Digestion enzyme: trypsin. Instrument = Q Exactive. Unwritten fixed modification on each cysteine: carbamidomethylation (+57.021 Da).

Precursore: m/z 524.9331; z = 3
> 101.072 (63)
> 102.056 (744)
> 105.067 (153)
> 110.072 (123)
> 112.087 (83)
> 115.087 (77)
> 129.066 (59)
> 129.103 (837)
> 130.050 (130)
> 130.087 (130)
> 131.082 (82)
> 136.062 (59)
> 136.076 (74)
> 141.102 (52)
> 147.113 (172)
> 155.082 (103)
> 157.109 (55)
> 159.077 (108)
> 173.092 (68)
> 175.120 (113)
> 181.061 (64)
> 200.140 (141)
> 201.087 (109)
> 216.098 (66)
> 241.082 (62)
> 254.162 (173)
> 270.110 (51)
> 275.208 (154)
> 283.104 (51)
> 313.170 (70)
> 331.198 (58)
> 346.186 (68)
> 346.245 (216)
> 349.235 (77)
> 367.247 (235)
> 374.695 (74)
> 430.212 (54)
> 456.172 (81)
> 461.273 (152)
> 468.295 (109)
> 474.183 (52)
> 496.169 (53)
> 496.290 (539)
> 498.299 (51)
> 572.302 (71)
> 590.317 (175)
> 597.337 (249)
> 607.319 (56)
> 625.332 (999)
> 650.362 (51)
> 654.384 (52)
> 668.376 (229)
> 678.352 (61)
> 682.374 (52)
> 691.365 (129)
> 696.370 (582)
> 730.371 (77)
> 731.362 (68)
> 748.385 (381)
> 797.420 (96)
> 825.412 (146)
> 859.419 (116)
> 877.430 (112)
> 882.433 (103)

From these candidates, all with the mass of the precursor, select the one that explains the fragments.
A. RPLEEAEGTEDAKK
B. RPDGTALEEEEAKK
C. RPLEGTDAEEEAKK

Pick A, RPLEEAEGTEDAKK. The b and y ion matches total 18 for A, 4 for B and 6 for C.

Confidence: 0.99
Fragment matches: E immonium = 102.056 | R-NH3 immonium = 112.087 | y1-H2O = 129.103 | y1-NH3 = 130.087 | internal GT-CO = 131.082 | y1 = 147.113 | internal GT = 159.077 | internal EA-CO = 173.092 | b3-H2O++ = 175.120 | internal AK = 200.140 | internal EA = 201.087 | b2 = 254.162 | y2 = 275.208 | b5++ = 313.170 | y6++ = 346.186 | y3 = 346.245 | b3-H2O = 349.235 | b3 = 367.247 | y7++ = 374.695 | y8-H2O++ = 430.212 | y4 = 461.273 | a4 = 468.295 | b4 = 496.290 | y5-H2O = 572.302 | y5 = 590.317 | a5 = 597.337 | b5-H2O = 607.319 | b5 = 625.332 | a6 = 668.376 | y6 = 691.365 | b6 = 696.370 | y7-H2O = 730.371 | y7-NH3 = 731.362 | y7 = 748.385 | a7 = 797.420 | b7 = 825.412 | y8-H2O = 859.419 | y8 = 877.430 | b8 = 882.433